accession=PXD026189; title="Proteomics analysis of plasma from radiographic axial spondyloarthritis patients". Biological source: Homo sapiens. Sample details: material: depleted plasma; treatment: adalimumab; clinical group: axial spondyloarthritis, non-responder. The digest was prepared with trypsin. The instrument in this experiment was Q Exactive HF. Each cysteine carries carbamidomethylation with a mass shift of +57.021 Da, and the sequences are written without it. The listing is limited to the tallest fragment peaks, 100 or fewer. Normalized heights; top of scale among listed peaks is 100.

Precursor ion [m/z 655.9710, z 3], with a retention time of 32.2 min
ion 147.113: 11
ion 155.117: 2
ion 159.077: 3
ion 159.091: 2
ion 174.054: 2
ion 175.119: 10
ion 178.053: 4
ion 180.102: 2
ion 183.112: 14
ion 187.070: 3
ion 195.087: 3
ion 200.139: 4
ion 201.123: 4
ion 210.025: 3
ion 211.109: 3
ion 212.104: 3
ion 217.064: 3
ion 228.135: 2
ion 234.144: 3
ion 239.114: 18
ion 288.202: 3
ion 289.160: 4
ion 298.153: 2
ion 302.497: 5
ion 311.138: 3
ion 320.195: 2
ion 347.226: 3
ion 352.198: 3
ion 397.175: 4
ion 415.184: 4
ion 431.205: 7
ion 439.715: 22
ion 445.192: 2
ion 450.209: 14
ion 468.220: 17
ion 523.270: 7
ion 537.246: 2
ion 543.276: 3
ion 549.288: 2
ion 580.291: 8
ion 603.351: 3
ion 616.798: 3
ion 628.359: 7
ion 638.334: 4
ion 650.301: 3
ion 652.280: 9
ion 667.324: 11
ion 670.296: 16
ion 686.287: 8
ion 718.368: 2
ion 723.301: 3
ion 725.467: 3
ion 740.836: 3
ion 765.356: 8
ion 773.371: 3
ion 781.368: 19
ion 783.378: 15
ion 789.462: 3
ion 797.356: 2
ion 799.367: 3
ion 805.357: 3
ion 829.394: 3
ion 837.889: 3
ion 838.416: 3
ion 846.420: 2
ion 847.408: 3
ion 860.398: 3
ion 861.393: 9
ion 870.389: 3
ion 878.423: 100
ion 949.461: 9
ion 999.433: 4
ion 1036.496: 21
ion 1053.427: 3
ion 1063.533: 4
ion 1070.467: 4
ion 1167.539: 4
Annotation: 175.119 (y1); 289.160 (y2); 523.270 (y4); 580.291 (y5); 667.324 (y6); 781.368 (y7); 878.423 (y8); 439.715 (y8++); 949.461 (y9); 1036.496 (y10); 1167.539 (y11); 239.114 (b2); 468.220 (b5); 686.287 (b6); 799.367 (b7); 650.301 (b12++); 860.398 (y8-H2O); 861.393 (y8-NH3); 431.205 (y8-NH3++); 740.836 (y13-H2O++); 450.209 (b5-H2O); 999.433 (b9-H2O); 1070.467 (b10-H2O); 159.077 (AS internal); 212.104 (PN internal); 159.091 (W immonium)
Hits:
* HTASAW[+31.9898]LMSAPNSGPHNR - 90%
Modified residues: dioxidation on W6; Mass error: +0.0 ppm; Matched intensity: 60%; Backbone bonds with an ion: 13 of 17; Source protein: N-acetylmuramoyl-L-alanine amidase (PGLYRP2, Q96PD5); Location: 48-65; Protein's organism: Homo sapiens